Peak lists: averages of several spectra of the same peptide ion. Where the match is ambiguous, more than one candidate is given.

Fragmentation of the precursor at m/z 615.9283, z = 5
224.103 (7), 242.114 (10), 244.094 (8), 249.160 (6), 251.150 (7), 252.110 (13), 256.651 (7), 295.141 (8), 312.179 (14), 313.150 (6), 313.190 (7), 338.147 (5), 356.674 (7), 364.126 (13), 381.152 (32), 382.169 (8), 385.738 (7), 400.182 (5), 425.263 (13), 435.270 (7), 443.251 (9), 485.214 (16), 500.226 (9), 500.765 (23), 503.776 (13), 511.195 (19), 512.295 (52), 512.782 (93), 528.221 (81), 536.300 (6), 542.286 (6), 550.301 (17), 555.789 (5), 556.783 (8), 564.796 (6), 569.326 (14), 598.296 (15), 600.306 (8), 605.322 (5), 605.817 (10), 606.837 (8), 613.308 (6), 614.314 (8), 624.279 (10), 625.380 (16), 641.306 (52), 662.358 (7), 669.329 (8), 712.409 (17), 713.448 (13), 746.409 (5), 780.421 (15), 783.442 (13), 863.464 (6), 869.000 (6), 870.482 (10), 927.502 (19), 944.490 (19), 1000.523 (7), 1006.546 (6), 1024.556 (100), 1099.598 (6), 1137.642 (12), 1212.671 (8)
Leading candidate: [+43.0058]-HAEFLAQDDGVIHLLHVLPGSASLSLHR
Confidence: 0.99
Elemental formula: C137H215N41O40
Species: Escherichia coli
Order taken from the database: H1-A2, Q7-I12, H13-V17, H27-R28
Matched peaks:
- y10, 1024.556
- y10²⁺, 512.782
- b4, 528.221
- y4, 512.295
- b5, 641.306
- b3, 381.152
- y9, 927.502
- y6, 712.409
- y5, 625.380
- y11²⁺, 569.326
- y2, 312.179
- b2, 252.110
- y7, 783.442
- y3, 425.263
- y10-H2O²⁺, 503.776
- y11, 1137.642
- y8, 870.482
- internal PGS, 242.114
- a4, 500.226
- internal QD, 244.094
- internal IH, 251.150
- b6²⁺, 356.674
- y4²⁺, 256.651
- internal PGS-H2O, 224.103
- y5²⁺, 313.190
- internal PGSA, 313.150
- y16²⁺, 869.000
- y10-H2O, 1006.546
- a5, 613.308
- internal PGSAS, 400.182

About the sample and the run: The origin of the sample is Escherichia coli. Precursor fragmentation: HCD.